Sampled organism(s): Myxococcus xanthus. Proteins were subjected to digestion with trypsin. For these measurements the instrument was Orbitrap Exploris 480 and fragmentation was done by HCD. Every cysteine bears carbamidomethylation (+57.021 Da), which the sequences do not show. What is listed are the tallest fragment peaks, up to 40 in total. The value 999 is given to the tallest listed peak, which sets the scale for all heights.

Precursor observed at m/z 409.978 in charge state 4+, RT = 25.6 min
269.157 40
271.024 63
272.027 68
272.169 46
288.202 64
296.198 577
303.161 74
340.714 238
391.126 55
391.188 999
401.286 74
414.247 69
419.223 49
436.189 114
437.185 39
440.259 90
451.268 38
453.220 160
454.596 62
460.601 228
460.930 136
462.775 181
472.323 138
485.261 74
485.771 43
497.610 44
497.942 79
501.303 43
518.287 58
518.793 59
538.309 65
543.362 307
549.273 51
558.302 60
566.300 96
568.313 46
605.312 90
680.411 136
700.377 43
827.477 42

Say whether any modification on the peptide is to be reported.
None.

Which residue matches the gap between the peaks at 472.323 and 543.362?
The observed gap, 71.039, agrees with the residue mass of alanine (A), 71.037.

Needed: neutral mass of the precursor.
Computed: 1635.883 Da. Method: (m/z − 1.00728) × 4.

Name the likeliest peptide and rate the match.
  EQGRLEPFHAALLR (99%)

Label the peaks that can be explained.
288.202 y2 +LR, 401.286 y3 +L, 472.323 y4 +A, 543.362 y5 +A, 680.411 y6 +H, 340.714 y6²⁺, 827.477 y7 +F, 414.247 y7²⁺, 462.775 y8²⁺ +P, 460.601 y12³⁺, 518.287 y9-H2O²⁺, 453.220 b4-H2O, 566.300 b5-H2O, 518.793 y9-H2O²⁺ isotope

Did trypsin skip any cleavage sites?
1: after R4.

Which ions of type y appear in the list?
y2, y3, y4, y5, y6, y7, y8 and y12.